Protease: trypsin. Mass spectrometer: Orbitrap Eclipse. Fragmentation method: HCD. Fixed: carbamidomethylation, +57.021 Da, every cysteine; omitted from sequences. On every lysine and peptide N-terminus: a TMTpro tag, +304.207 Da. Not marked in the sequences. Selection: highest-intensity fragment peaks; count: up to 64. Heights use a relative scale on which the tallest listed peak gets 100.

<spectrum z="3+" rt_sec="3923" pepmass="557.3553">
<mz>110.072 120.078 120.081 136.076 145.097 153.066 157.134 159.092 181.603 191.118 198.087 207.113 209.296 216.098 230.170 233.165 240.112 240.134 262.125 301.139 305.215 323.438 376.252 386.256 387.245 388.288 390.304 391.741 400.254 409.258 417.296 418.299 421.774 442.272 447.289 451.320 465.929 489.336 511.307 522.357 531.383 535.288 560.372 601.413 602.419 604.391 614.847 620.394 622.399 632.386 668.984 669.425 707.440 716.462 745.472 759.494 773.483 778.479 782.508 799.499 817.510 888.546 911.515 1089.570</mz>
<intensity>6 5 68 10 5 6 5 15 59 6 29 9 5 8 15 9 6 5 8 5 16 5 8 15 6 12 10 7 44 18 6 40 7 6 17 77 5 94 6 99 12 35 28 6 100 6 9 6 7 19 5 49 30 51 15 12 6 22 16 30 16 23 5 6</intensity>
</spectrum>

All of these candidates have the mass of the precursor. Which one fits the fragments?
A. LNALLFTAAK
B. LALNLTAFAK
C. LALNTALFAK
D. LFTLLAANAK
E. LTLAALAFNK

Answer: C
Matches (b and y ions) = 4 for A, 7 for B, 10 for C, 5 for D and 2 for E.

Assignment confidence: 99%
Fragment assignments:
- y1, 451.320
- y2, 522.357
- y3, 669.425
- y4, 782.508
- b1, 418.299
- b2, 489.336
- b3, 602.419
- b4, 716.462
- b5, 817.510
- b6, 888.546
- b5-H2O, 799.499
- a1, 390.304
- internal NT-H2O, 198.087
- internal NT, 216.098
- immonium F, 120.081
- tag ion, 305.215